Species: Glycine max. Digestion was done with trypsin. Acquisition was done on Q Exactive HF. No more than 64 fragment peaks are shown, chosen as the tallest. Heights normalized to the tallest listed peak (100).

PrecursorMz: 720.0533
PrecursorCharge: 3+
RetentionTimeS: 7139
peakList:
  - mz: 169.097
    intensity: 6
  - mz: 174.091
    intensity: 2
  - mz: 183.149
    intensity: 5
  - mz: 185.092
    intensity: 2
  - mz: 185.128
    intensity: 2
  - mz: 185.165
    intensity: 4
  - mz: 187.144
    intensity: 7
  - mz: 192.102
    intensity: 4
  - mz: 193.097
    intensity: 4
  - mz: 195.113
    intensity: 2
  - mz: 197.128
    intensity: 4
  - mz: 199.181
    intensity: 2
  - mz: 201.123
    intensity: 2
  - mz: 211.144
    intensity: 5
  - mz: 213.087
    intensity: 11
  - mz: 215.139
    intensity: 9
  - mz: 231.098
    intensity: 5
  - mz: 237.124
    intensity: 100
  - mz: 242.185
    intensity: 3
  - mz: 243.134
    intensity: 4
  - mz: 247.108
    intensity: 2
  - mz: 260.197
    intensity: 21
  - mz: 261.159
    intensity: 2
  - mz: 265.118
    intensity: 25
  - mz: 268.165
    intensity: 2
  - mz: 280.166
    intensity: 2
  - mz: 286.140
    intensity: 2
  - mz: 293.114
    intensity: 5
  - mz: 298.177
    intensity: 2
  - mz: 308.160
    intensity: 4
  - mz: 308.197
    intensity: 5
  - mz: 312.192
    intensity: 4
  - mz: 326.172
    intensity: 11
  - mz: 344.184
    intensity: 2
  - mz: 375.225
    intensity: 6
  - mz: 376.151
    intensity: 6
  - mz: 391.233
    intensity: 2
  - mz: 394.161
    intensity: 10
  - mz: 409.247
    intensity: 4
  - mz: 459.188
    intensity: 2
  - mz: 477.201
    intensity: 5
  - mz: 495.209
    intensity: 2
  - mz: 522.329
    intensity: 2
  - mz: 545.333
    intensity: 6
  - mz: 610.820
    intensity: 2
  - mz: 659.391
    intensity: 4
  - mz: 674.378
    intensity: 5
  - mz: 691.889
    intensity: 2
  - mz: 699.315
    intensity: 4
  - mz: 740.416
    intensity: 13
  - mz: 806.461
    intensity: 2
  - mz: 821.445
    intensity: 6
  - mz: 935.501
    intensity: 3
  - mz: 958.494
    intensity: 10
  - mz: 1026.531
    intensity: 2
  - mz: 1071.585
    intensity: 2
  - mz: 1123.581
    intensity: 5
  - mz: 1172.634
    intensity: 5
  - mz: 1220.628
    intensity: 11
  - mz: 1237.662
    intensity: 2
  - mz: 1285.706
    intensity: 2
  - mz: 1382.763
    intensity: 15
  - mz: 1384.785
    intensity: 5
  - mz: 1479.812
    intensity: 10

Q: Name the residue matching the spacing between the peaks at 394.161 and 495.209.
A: Spacing 101.048 -> threonine (T), residue mass 101.048.

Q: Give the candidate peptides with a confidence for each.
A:
* TYETLAPPITLHFEGLDLK (0.99)

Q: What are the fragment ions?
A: {"int AP": 169.10, "int PI-CO": 183.15, "int LA": 185.13, "int TL-CO": 187.14, "int PP": 195.11, "int TL-H2O": 197.13, "int PI": 211.14, "int ET-H2O": 213.09, "int TL": 215.14, "int ET": 231.10, "a2": 237.12, "y2-H2O": 242.19, "b2-H2O": 247.11, "y2": 260.20, "b2": 265.12, "int GLD": 286.14, "int YE": 293.11, "int PPI": 308.20, "int PIT": 312.19, "int ETL-H2O": 326.17, "int ETL": 344.18, "y3": 375.23, "b3-H2O": 376.15, "b3": 394.16, "int PPIT": 409.25, "b4-H2O": 477.20, "b4": 495.21, "int PPITL": 522.33, "y5": 545.33, "int PPITLH": 659.39, "y6": 674.38, "y12++": 691.89, "y13++": 740.42, "y7": 821.45, "y8": 958.49, "y9": 1071.59, "y10": 1172.63, "y11": 1285.71, "y12": 1382.76, "y13": 1479.81}